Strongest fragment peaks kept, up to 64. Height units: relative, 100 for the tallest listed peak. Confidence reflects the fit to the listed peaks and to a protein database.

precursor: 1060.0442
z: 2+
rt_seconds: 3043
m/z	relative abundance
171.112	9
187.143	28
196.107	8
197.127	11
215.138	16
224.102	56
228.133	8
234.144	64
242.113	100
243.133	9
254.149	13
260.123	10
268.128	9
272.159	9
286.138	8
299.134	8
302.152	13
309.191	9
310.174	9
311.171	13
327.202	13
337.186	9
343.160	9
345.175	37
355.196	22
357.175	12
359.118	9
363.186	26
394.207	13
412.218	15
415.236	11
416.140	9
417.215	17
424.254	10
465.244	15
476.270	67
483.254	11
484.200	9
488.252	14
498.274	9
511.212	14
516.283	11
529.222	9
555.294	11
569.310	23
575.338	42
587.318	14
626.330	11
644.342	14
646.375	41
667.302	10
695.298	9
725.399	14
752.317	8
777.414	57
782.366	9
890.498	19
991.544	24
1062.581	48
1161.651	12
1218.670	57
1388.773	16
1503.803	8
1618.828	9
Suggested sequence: GTTLGADN(+0.98)GLGVATIMAVLESK
Confidence in the match: very high, 99%
Mods: deamidation on N8
Formula: C90H155N23O33S
Calculated mass: 2118.0878 Da
Mass error: -6.6 ppm
Explained intensity: 71%
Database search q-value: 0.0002
Neutral mass: 2118.074 Da
Order not fixed by the main ion series: G1-T3, L4-A6, G9-L10, S21-K22
Peak labels: internal-LG at 171.112; internal-TL-CO at 187.143; internal-TL-H2O at 197.127; internal-TL at 215.138; internal-GLG at 228.133; y2 at 234.144; b3-H2O at 242.113; internal-LE at 243.133; internal-TLG-H2O at 254.149; b3 at 260.123; internal-TLG at 272.159; internal-N(+0.98)GL at 286.138; internal-MAV at 302.152; internal-GLGV at 327.202; internal-N(+0.98)GLG at 343.160; y3-H2O at 345.175; b4-H2O at 355.196; internal-LGAD at 357.175; internal-GADN(+0.98) at 359.118; y3 at 363.186; b5-H2O at 412.218; internal-IMAV at 415.236; internal-ATIM at 417.215; y4 at 476.270; b6-H2O at 483.254; y5 at 575.338; y6 at 646.375; y7 at 777.414; y8 at 890.498; y9 at 991.544; y10 at 1062.581; y11 at 1161.651; y12 at 1218.670; y14 at 1388.773; y15 at 1503.803; y16 at 1618.828

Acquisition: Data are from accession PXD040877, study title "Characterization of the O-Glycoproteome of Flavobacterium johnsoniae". The sample was prepared from Flavobacterium johnsoniae UW101. Recorded for this sample: strain: UW101; material: soluble fraction; extract: SDS-PAGE gel bands, trypsin digest. Enzymatic digestion was performed using trypsin. The instrument used was Orbitrap Fusion Lumos.